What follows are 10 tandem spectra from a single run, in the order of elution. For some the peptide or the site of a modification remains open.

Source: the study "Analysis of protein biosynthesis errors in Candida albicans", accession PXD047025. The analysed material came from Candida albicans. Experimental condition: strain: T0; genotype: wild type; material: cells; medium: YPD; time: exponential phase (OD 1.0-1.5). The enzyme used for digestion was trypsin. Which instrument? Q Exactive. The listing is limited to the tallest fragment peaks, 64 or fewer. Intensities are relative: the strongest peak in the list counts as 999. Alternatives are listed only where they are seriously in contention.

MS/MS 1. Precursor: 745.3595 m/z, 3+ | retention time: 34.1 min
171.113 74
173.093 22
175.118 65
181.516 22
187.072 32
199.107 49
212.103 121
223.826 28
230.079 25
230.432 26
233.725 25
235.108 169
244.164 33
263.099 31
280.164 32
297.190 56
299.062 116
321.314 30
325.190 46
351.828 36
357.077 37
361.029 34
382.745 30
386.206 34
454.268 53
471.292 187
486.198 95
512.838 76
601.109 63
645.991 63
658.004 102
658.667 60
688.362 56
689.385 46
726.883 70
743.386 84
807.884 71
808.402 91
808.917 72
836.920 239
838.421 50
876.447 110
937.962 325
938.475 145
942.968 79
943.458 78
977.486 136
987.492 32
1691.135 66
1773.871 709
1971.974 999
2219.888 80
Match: DFPTTGYTEVRYDEEKKR (90%)
Mods: none
Protein's organism: Candida albicans
Order taken from the database: D1-F2, T8-D13, E14-K17
Annotation:
175.118 y1
689.385 y5
726.883 y11++
808.402 y12++
836.920 y13++
1773.871 y14
937.962 y15++
1971.974 y16
263.099 b2
977.486 y16-H2O++
235.108 a2
171.113 internal PT-CO
199.107 internal PT

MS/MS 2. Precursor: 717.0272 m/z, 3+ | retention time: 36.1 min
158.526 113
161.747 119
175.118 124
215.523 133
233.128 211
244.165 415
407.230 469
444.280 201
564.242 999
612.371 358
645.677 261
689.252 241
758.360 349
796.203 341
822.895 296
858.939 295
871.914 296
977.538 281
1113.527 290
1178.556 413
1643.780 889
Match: RYEDPEVQRDINQVPYK (90%)
Mods: none
Protein's organism: Candida albicans
Order taken from the database: R1-D4, P5-N12, P15-K17
Annotation:
407.230 y3
564.242 b4
758.360 b12++
1643.780 b13
871.914 b14++

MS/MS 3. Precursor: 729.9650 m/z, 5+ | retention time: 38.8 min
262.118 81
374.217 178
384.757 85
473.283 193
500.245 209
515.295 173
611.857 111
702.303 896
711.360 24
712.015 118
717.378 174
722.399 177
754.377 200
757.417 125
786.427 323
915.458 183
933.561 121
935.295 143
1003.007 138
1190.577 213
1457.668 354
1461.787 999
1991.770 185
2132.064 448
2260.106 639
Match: SDLRDDPHTIEALRQQQQQPVSTSEGQQVAQR (90%)
Mods: none
Protein's organism: Candida albicans
Order taken from the database: S1-D6, P7-Q18, P20-V21, S22-S24, G26-Q28, A30-R32
Annotation:
374.217 y3
473.283 y4
786.427 y7
915.458 y8
1190.577 y11
702.303 b6
2132.064 b18
711.360 b18+++
2260.106 b19
500.245 internal DLRD

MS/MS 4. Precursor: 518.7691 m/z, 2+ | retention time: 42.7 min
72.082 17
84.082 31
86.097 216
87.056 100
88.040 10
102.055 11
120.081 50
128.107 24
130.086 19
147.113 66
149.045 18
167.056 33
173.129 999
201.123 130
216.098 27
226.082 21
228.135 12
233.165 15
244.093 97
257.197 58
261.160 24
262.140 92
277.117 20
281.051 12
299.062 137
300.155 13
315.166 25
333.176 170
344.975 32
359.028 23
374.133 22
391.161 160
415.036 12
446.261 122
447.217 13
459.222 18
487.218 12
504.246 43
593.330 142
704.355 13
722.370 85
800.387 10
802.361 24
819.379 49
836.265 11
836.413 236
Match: SLNEFLADK (99%)
Mods: none
Protein's organism: Candida albicans
Order taken from the database: S1-L2
Annotation:
147.113 y1
262.140 y2
333.176 y3
446.261 y4
593.330 y5
722.370 y6
836.413 y7
201.123 b2
315.166 b3
704.355 b6
130.086 y1-NH3
173.129 a2
216.098 internal NE-CO
226.082 internal NE-H2O
228.135 internal LN
233.165 internal FL-CO
244.093 internal NE
261.160 internal FL
277.117 internal EF
300.155 internal LAD
391.161 internal NEF
504.246 internal LNEF
84.082 immonium K-NH3
86.097 immonium L/I
87.056 immonium N
88.040 immonium D
102.055 immonium E
120.081 immonium F

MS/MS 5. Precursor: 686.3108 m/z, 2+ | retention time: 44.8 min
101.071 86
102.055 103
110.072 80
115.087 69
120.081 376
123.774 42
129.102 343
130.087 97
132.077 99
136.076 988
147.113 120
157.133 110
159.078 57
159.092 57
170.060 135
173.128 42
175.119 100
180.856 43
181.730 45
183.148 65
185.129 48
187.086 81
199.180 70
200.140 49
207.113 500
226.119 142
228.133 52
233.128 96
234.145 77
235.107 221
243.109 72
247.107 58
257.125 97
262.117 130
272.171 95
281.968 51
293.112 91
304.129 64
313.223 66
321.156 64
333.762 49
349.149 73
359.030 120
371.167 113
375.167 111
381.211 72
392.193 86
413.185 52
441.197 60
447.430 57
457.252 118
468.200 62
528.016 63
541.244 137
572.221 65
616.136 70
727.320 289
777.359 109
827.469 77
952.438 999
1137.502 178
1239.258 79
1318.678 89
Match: YAGGAPQWC[Carbamidomethyl]FSK (99%)
Mods: carbamidomethylation on C9
Protein's organism: Candida albicans
Order taken from the database: Y1-A2, P6-Q7
Annotation:
147.113 y1
234.145 y2
381.211 y3
541.244 y4
727.320 y5
952.438 y7
1137.502 y10
235.107 b2
349.149 b4
129.102 y1-H2O
130.087 y1-NH3
468.200 y7-NH3++
207.113 a2
321.156 a4
226.119 internal PQ
257.125 internal AGGA
101.071 immonium Q
120.081 immonium F
136.076 immonium Y
159.092 immonium W

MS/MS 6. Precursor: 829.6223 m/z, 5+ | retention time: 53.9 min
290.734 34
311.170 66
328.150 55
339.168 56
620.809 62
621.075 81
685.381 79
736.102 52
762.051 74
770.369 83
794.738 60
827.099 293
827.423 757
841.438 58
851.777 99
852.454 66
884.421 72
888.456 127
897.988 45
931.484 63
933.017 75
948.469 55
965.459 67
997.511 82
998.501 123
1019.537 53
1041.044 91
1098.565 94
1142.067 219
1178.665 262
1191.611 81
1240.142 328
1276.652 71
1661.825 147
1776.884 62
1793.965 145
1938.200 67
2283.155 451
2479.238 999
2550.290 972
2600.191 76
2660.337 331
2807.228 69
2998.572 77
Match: ENIPETSQVQGGILQAPVSDSEALSSGRDPTKHEALVQR (90%)
Mods: none
Protein's organism: Candida albicans
Order taken from the database: E1-Q15, L24-D29, P30-K32, H33-R39
Annotation:
852.454 y7
1178.665 y10
1793.965 y16
933.017 y17++
997.511 y18++
1041.044 y19++
1098.565 y20++
2283.155 y21
1142.067 y21++
1191.611 y22++
794.738 y22+++
2479.238 y23
1240.142 y23++
827.099 y23+++
2550.290 y24
1276.652 y11-NH3
2660.337 y25-H2O
339.168 b3-H2O
328.150 internal PET

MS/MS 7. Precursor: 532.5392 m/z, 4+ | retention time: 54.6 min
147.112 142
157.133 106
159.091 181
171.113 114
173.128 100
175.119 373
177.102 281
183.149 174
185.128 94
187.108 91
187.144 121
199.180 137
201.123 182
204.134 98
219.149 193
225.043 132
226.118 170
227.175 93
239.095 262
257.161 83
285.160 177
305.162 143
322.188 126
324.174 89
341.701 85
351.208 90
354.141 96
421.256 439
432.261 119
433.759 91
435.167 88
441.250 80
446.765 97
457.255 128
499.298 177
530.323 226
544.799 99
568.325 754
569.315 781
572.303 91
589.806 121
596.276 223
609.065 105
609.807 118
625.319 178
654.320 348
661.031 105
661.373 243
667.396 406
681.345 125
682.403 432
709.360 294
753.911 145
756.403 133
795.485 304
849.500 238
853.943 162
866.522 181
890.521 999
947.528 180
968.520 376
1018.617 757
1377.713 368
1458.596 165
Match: SEHELIKNNLGPQVFVFR (99%)
Mods: none
Protein's organism: Candida albicans
Order taken from the database: S1-H3, E4-L5, K7-L10, G11-Q13
Annotation:
175.119 y1
322.188 y2
421.256 y3
568.325 y4
667.396 y5
354.141 b3
596.276 b5
709.360 b6
589.806 b10++
853.943 b15++
305.162 y2-NH3
947.528 y16-NH3++
609.807 b11-NH3++
968.520 b17-NH3++
Another precursor seems to contribute: AAGLADRLDLNFALIHKER (4+), giving y4 569.315, y5 682.403, y6 795.485, y7 866.522

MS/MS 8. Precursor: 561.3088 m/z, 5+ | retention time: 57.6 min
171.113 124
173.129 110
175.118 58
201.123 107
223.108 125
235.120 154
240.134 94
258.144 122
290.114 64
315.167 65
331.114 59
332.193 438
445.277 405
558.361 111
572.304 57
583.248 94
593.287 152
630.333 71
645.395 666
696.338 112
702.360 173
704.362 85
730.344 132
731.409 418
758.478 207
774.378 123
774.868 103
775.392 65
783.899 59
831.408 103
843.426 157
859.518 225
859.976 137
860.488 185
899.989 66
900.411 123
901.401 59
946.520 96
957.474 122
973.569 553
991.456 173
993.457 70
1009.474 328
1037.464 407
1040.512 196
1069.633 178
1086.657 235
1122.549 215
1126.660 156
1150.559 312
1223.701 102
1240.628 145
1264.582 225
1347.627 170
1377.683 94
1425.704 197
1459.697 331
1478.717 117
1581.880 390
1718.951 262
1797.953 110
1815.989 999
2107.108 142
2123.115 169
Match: ENNKDLVENIHAVSIGPLKSQDILR (60%)
Annotation:
175.118 y1
731.409 y6
1069.633 y9
1126.660 y10
1377.683 b12
583.248 b5-H2O
696.338 b6-H2O
1459.697 b13-NH3
Another precursor seems to contribute: LGSYPHMNLHINTISIIGQK (4+), giving b2 171.113, b3 258.144, y3 332.193, y4 445.277, y5 558.361, y6 645.395, y7 758.478, b8 900.411, y9 973.569, y10 1086.657, b13 1478.717, y14 1581.880, y15 1718.951, y16 1815.989, y19 2123.115

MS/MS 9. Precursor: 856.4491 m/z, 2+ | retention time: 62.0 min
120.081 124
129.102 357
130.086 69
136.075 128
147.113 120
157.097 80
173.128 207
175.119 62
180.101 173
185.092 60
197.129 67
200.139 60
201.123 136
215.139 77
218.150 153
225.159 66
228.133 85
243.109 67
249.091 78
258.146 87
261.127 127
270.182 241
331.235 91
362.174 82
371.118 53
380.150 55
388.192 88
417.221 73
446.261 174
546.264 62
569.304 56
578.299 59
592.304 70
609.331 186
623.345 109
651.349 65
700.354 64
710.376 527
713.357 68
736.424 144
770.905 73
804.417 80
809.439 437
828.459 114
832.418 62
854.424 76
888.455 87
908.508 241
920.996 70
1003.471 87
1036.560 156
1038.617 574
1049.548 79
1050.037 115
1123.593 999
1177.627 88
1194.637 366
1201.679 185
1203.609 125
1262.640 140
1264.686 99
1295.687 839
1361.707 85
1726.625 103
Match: GVLM[Oxidation]TASQVVTYDIAK (99%)
Mods: oxidation on M4
Protein's organism: Candida albicans
Order taken from the database: G1-V2
Annotation:
147.113 y1
218.150 y2
331.235 y3
446.261 y4
609.331 y5
710.376 y6
809.439 y7
908.508 y8
1036.560 y9
1123.593 y10
1194.637 y11
1295.687 y12
157.097 b2
270.182 b3
417.221 b4
130.086 y1-NH3
200.139 y2-H2O
201.123 y2-NH3
592.304 y5-NH3
713.357 y13-NH3++
129.102 a2
228.133 internal QV
249.091 internal M[Oxidation]T
261.127 internal LM[Oxidation]
362.174 internal LM[Oxidation]T
136.075 immonium Y

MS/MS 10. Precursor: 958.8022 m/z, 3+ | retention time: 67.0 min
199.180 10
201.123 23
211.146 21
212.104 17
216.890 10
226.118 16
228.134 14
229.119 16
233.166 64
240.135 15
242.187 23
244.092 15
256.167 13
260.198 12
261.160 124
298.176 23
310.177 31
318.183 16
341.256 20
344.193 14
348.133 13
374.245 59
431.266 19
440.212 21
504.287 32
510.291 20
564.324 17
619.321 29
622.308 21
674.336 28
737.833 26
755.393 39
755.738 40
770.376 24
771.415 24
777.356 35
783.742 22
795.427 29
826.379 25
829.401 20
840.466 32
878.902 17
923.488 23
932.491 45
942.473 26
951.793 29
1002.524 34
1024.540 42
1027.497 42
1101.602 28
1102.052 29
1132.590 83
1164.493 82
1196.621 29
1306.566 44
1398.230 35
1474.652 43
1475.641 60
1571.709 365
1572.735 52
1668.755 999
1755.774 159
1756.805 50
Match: FLILGYDSPISPPPAAASNNDDDNSKR (90%)
Mods: none
Protein's organism: Candida albicans
Order taken from the database: F1-L2, L4-I10, P14-A15, S18-D22, N24-R27
Annotation:
504.287 y4
619.321 y5
1164.493 y10
1306.566 y12
1474.652 y14
737.833 y14++
1571.709 y15
1668.755 y16
1755.774 y17
261.160 b2
374.245 b3
777.356 y15-H2O++
826.379 y16-NH3++
1101.602 b10-H2O
233.166 a2
201.123 internal IS
211.146 internal PI
240.135 internal PAA
298.176 internal SPI